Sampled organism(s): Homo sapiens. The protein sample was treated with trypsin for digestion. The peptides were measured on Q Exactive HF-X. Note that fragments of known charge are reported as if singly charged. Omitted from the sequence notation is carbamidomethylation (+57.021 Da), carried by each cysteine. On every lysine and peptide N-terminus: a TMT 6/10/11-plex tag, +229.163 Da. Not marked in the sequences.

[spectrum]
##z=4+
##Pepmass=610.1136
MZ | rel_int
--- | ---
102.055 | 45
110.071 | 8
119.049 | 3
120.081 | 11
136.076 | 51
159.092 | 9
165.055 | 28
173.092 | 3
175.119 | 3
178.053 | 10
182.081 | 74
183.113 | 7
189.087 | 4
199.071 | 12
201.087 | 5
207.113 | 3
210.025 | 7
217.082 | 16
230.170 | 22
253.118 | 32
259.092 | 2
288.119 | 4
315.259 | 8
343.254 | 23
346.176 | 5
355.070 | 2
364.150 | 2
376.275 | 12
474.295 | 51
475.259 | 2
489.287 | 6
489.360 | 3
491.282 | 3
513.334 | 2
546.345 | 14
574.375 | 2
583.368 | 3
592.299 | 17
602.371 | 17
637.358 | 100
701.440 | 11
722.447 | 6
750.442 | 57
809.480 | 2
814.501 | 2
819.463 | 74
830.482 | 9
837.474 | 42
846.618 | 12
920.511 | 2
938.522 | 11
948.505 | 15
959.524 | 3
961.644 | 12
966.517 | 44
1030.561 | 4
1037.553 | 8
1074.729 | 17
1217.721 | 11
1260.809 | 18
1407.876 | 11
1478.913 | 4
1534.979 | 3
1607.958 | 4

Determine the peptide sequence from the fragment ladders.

The precursor has m/z 610.1136 and charge 4+, which gives a neutral mass of 2436.425 Da.

In the y series, reading runs from the C-terminus and begins at water plus a proton (19.018):
y1 376.275: +357.257 = K(+229.16)
y2 489.360: +113.085 = L/I
y3 846.618: +357.258 = K(+229.16)
y4 961.644: +115.026 = D
y5 1074.729: +113.085 = L/I
y6 1260.809: +186.080 = W
y7 1407.876: +147.067 = F
y8 1478.913: +71.037 = A
y9 1607.958: +129.045 = E
Subtracting the last y ion from MH+: 829.47 = unidentified residues

From the N-terminus, the b series, with one proton (1.007) as its origin:
b? 489.287: +488.280 = possibly C(+57.02) + V, or M + Q, after taking off the terminal +229.16
b? 602.371: +113.084 = L/I
b? 701.440: +99.069 = V
b? 830.482: +129.042 = E
b? 959.524: +129.042 = E
b? 1030.561: +71.037 = A

Reading, N- to C-terminus: <488.280>LVEEAFWLDKLK (unresolved stretches are given as masses). L is written for L/I.

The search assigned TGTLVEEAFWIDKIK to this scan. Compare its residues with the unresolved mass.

(+229.16)-TGT weighs 488.280, for the gap of 488.280.
The peptide's calculated mass is 2436.424 Da.

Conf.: 99%
Annotated peaks: 376.275 [y1], 489.360 [y2], 846.618 [y3], 961.644 [y4], 1074.729 [y5], 1260.809 [y6], 1407.876 [y7], 1478.913 [y8], 1607.958 [y9], 489.287 [b3], 602.371 [b4], 701.440 [b5], 830.482 [b6], 959.524 [b7], 1030.561 [b8], 574.375 [a4], 102.055 [immonium E], 120.081 [immonium F], 159.092 [immonium W], 230.170 [intact tag]